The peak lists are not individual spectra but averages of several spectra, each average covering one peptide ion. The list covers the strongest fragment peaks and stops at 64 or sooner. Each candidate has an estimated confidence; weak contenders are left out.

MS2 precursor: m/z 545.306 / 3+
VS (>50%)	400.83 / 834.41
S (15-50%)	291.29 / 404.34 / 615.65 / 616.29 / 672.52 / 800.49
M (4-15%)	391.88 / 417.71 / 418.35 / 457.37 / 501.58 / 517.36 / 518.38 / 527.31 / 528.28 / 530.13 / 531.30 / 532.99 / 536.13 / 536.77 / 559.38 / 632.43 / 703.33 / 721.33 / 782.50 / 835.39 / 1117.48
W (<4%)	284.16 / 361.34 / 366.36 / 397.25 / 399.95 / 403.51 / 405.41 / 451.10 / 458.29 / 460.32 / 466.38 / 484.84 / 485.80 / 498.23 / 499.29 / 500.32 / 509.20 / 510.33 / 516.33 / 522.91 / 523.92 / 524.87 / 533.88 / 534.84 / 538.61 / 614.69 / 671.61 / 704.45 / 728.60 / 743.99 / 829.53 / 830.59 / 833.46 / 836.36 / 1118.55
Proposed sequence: (itraq4)-FDQEGLPADLIK(itraq4)
Estimated confidence: secure
Modifications: an iTRAQ 4-plex tag on the N-terminus and an iTRAQ 4-plex tag on K12
Explained intensity: 67%
Protein's organism: Arabidopsis thaliana
Residues whose order the peaks leave open: F1-G5, P7-A8
Ion assignments: y1 +K(itraq4) 291.29, y2 +I 404.34, y3 +L 517.36, y4 +D 632.43, y6 +PA 800.49, y6++ 400.83, b5 721.33, b6 +L 834.41, b6++ 417.71, b8++ +PA 501.58, b9 +D 1117.48, b9++ 559.38, b10++ +L 615.65, b11++ +I 672.52, y6-H2O 782.50, y2 isotope 405.41, b6 isotope 835.39, b9 isotope 1118.55

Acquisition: Species: Arabidopsis thaliana. Fragmentation was done with CID. The fragment scans are low resolution (about ±0.5 m/z).